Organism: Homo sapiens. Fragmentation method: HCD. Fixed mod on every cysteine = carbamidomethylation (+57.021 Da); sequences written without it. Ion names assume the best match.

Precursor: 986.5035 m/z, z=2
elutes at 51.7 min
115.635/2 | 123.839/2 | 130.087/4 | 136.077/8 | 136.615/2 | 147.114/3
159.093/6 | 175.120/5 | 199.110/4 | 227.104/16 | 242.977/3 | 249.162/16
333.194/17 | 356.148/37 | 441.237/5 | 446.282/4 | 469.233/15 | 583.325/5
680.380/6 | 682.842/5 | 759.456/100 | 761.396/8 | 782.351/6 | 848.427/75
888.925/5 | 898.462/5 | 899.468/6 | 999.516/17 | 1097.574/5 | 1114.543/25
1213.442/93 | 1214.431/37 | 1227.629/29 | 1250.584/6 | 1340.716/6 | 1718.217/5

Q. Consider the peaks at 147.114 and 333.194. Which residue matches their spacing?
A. Measured gap 186.080 versus residue mass 186.079: a match to tryptophan (W).

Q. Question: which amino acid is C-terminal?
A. That is lysine (K).

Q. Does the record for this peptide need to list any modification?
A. No modifications to list.

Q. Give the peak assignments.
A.
130.087  y1-NH3
136.077  imm. Y
147.114  y1
159.093  imm. W
249.162  a2
333.194  y2
356.148  int. PEE
446.282  y3
469.233  int. PEEI
761.396  y5
848.427  y13++
898.462  y6
999.516  y7
1114.543  y8
1227.629  y9
1340.716  y10

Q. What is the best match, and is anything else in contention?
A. LYPEEILDTHWELWK [high, 99%]

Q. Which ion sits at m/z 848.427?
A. m/z 848.427 corresponds to y13++, i.e. the last 13 residues (PEEILDTHWELWK), charge 2+.

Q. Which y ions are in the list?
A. y1, y2, y3, y5, y6, y7, y8, y9, y10 and y13.

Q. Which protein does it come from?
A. Cathepsin K (CTSK, P43235), residues 16 to 30.

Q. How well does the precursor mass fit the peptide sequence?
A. That is an error of +7.4 ppm, since the calculated m/z is 986.4962.